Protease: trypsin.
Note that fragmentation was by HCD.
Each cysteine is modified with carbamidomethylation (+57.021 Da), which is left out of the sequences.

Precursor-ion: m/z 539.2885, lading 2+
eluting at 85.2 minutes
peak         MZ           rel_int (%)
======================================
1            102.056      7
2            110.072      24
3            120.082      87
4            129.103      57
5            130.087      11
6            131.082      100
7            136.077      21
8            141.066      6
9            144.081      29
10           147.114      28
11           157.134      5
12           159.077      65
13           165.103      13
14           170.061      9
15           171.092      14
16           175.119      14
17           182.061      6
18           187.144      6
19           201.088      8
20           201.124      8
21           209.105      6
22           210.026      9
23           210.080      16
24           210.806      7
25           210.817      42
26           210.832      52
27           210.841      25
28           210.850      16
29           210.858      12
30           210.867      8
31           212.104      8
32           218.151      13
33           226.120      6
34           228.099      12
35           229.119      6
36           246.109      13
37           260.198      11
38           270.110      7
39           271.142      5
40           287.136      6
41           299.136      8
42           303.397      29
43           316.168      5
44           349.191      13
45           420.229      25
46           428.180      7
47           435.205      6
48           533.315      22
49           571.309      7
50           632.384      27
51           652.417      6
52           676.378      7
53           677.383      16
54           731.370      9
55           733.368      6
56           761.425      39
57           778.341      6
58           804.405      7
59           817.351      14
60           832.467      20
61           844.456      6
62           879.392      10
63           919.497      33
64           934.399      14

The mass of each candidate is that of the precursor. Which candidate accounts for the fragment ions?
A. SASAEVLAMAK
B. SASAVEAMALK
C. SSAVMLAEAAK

A; SASAEVLAMAK. The matched b and y ions number 11 for A, 8 for B and 4 for C.

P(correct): 0.99
Fragment matches: E immonium (102.056), y1-18 (129.103), y1-17 (130.087), a2 (131.082), b2-18 (141.066), y1 (147.114), b2 (159.077), y2-17 (201.124), y2 (218.151), b3-18 (228.099), b3 (246.109), b4-18 (299.136), int LAM (316.168), y3 (349.191), y4 (420.229), b5-18 (428.180), y5 (533.315), y6 (632.384), y7 (761.425), y8 (832.467), y9 (919.497)